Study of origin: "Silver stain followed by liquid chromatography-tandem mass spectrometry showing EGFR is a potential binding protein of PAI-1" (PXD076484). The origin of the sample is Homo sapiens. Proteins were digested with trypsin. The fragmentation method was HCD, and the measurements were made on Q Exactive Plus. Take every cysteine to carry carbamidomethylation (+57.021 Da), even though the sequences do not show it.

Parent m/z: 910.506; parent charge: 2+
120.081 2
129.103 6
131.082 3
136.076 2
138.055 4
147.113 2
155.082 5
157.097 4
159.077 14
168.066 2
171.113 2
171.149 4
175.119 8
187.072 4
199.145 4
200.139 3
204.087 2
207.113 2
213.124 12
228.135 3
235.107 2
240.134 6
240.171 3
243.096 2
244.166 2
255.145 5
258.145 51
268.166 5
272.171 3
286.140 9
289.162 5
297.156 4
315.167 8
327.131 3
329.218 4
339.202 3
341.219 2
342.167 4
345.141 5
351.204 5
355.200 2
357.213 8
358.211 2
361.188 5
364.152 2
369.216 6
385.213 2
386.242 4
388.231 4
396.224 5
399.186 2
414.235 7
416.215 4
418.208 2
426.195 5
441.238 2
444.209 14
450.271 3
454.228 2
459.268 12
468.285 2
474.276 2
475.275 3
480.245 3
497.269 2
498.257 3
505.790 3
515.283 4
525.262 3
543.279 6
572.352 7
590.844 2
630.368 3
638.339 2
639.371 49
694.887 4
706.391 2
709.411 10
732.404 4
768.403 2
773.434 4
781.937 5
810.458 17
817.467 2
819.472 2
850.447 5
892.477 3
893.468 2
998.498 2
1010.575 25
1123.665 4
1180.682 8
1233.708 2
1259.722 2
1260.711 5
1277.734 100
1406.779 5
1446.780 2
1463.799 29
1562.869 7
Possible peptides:
* SAVVGEPGITVTHLAVNR - 0.99
Molecular formula: C79H134N24O25 | Calculated monoisotopic mass: 1818.9952 Da | Intensity explained: 75% | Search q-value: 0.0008 | Protein match: Transketolase (TKT, P29401) | Position in protein: 574-591 | Organism: Homo sapiens | Order not shown by the fragments: S1-A2, T10-V11
Identified fragments: internal-VG-CO 129.103 | a2+ 131.082 | internal-PG 155.082 | internal-VG 157.097 | b2+ 159.077 | internal-AV 171.113 | internal-VV-CO 171.149 | y1+ 175.119 | internal-GE 187.072 | internal-VV 199.145 | b3-H2O+ 240.134 | b3+ 258.145 | internal-PGI 268.166 | internal-VGE 286.140 | y2+ 289.162 | a4+ 329.218 | b4-H2O+ 339.202 | b4+ 357.213 | internal-PGIT 369.216 | a5+ 386.242 | y3+ 388.231 | b5-H2O+ 396.224 | b5+ 414.235 | y4+ 459.268 | internal-PGITV 468.285 | y9++ 505.790 | a6+ 515.283 | b6-H2O+ 525.262 | b6+ 543.279 | y5+ 572.352 | y11++ 590.844 | y12-H2O++ 630.368 | y12++ 639.371 | y13-H2O++ 694.887 | y6+ 709.411 | y14++ 732.404 | y15++ 781.937 | y7+ 810.458 | b10-H2O+ 893.468 | y9+ 1010.575 | y10+ 1123.665 | y11+ 1180.682 | y12-H2O+ 1259.722 | y12-NH3+ 1260.711 | y12+ 1277.734 | y13+ 1406.779 | y14-NH3+ 1446.780 | y14+ 1463.799 | y15+ 1562.869